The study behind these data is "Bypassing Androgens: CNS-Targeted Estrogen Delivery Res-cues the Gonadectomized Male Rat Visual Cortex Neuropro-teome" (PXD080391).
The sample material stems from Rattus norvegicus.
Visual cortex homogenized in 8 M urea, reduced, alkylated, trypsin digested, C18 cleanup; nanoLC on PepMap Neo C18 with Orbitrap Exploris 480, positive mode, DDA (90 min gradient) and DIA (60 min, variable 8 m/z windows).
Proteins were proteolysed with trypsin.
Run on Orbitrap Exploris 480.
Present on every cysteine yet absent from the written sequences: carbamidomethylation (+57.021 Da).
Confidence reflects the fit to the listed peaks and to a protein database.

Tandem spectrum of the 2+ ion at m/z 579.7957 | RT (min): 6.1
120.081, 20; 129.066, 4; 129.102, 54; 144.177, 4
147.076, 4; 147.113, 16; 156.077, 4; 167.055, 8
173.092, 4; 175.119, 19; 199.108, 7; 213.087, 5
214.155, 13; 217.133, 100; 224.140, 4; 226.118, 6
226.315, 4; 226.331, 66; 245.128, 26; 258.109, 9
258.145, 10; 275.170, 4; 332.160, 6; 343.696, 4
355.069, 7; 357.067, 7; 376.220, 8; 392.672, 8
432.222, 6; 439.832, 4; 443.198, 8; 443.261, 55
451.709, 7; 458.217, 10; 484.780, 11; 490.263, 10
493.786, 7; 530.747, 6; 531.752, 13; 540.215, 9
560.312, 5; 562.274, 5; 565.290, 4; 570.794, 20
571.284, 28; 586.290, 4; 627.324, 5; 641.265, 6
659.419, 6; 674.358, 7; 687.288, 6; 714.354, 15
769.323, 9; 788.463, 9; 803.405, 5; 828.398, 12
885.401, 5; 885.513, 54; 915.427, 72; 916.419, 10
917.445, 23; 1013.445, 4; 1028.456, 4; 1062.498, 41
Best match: QLNENKQER
Est. probability: 90%
Not ruled out: none
Mods: none | Formula: C46H79N17O18 | Calculated mass: 1157.5789 Da | Mass error: -1.8 ppm | Share of listed intensity explained: 14% | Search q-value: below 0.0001 | Organism: Rattus norvegicus | Observed mass: 1157.577 Da
Assignments: 175.119 -> y1+; 214.155 -> a2+; 224.140 -> b2-H2O+; 432.222 -> y3+; 560.312 -> y4+; 570.794 -> precursor-H2O++; 571.284 -> precursor-NH3++; 674.358 -> y5+; 803.405 -> y6+; 917.445 -> y7+